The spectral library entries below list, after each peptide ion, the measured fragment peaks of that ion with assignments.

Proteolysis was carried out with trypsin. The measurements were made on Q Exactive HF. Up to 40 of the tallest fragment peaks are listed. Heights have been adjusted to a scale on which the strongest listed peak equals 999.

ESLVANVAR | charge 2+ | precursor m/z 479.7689
120.08,"262"
127.05,"120"
127.09,"105"
129.10,"999"
130.06,"107"
130.09,"164"
136.08,"510"
141.07,"94"
143.08,"216"
143.12,"94"
146.06,"164"
147.11,"201"
156.08,"540"
158.09,"160" y1-NH3
159.08,"103"
159.09,"223"
171.08,"205"
172.07,"102"
173.13,"441"
175.12,"624" y1
181.06,"101"
185.17,"149"
186.09,"108"
189.09,"136" a2
199.07,"192" b2-H2O
201.12,"115"
212.10,"109"
217.08,"111" b2
246.15,"135" y2
285.15,"131" int VAN
300.12,"94"
312.15,"111" b3-H2O
359.24,"102"
361.20,"198"
459.27,"197" y4
529.38,"148"
530.30,"851" y5
629.37,"447" y6
742.45,"150" y7
771.50,"164"
Estimated confidence: confident, 99%

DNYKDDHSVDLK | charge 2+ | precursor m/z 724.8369
129.10,"999" y1-H2O
130.09,"233" y1-NH3
136.06,"59"
136.08,"399" imm Y
147.11,"500" y1
152.06,"94"
156.08,"63"
173.13,"80"
175.12,"126"
185.06,"161"
202.08,"86" a2
212.07,"139" b2-H2O
213.05,"74" b2-NH3
225.10,"95" int HS
230.08,"570" b2
242.19,"82" y2-H2O
250.12,"59"
253.09,"74" int DH
260.20,"595" y2
292.16,"107" int YK
375.22,"175" y3
439.19,"74" int DHSV
455.15,"65" int DDHS
536.20,"103"
554.22,"97"
561.32,"89" y5
595.24,"73" b10^2
669.24,"163"
698.38,"129" y6
711.37,"62"
794.38,"78"
797.34,"110"
813.41,"67" y7
888.35,"57" b7
928.43,"167" y8
929.42,"78"
960.41,"60"
1056.52,"112" y9
1074.45,"57" b9
1189.47,"75" b10
Estimated confidence: confident, 99%